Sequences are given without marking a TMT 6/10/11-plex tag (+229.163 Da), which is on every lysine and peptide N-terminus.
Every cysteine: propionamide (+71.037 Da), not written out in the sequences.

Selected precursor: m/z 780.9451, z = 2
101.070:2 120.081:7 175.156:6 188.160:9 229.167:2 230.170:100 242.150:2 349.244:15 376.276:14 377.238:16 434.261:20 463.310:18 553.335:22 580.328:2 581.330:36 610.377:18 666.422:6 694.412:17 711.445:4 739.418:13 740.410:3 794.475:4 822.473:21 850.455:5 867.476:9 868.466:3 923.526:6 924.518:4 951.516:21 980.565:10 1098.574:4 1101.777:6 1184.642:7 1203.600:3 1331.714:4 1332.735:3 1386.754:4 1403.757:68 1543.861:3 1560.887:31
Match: FGFLQEFSK (0.99)
Molecular formula: C70[13C]8H115N13[15N]2O18; Explained intensity: 77%; Cleavages seen: 8 of 8; Protein match: Contactin-2 (Cntn2, Q61330); Protein's organism: Mus musculus; Order not shown by the fragments: none
Peak identities: cleaved tag at 230.170, b(3) at 581.330, precursor at 1560.887, a(3) at 553.335, b(5) at 822.473, b(6) at 951.516, b(2) at 434.261, y(3) at 610.377, y(2) at 463.310, b(4) at 694.412, b(1) at 377.238, a(1) at 349.244, y(1) at 376.276, y(4) at 739.418, y(6) at 980.565, y(5) at 867.476, y(8) at 1184.642, F immonium at 120.081, a(6) at 923.526, a(4) at 666.422, y(5)-NH3 at 850.455, b(7) at 1098.574, a(5) at 794.475, LQ internal at 242.150, Q immonium at 101.070

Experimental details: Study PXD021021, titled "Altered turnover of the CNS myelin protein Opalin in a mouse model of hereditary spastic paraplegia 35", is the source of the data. The sample was obtained from Mus musculus. Enzymatic digestion was performed using trypsin. The mass spectrometer was LTQ Orbitrap Velos. The software merged each recognised isotope cluster into one peak at charge 1.